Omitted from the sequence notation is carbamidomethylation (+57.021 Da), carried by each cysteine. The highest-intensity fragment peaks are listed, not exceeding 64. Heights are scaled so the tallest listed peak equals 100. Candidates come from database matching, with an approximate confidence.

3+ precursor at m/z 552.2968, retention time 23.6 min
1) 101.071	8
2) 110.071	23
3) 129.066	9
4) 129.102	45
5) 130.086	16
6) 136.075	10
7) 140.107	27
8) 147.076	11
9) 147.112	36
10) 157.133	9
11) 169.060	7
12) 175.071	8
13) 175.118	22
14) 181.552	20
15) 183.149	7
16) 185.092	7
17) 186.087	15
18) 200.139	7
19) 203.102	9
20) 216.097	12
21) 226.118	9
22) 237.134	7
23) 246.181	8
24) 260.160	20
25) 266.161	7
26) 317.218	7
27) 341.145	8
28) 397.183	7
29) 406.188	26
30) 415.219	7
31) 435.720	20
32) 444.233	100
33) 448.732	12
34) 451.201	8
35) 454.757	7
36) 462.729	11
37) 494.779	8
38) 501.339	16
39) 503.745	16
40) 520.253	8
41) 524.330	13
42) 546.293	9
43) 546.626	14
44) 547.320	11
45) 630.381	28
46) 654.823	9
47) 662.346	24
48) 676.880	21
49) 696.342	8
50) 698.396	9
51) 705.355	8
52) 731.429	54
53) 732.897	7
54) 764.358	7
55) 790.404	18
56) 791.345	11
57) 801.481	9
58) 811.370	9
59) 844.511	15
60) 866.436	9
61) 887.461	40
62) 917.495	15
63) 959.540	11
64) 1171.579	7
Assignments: 147.11 y1+ +K; 246.18 y2+ +V; 317.22 y3+ +A; 501.34 y4+ +K[+56.0262]; 630.38 y5+ +E; 731.43 y6+ +T; 844.51 y7+ +L; 959.54 y8+ +D; 676.88 y11++ +HKQ; 175.07 b2+ +SS; 696.34 b6+; 811.37 b7+ +D; 406.19 b7++; 462.73 b8++ +L; 705.36 b12++; 129.10 y1-H2O+; 130.09 y1-NH3+; 397.18 b7-H2O++; 147.08 a2+; 546.29 parent-H2O+++; 546.63 parent-NH3+++; 415.22 TEK[+56.0262] internal; 101.07 Imm-Q; 110.07 Imm-H
Call: SSQHKQDLTEK[+56.0262]AVK
Posterior probability: 90%
Calculated monoisotopic mass: 1653.8686 Da | Precursor mass error: -0.0 ppm | Measured neutral mass: 1653.869 Da | Residues the ladder does not order: H4-Q6

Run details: Species in the dataset: Escherichia coli and Homo sapiens. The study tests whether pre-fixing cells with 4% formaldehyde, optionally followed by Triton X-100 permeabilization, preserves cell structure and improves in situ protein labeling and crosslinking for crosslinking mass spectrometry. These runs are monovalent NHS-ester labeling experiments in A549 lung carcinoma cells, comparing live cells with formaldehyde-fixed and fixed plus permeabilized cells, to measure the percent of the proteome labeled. The enzyme used for digestion was trypsin. Fragmentation was carried out by HCD, with Orbitrap Eclipse as the instrument.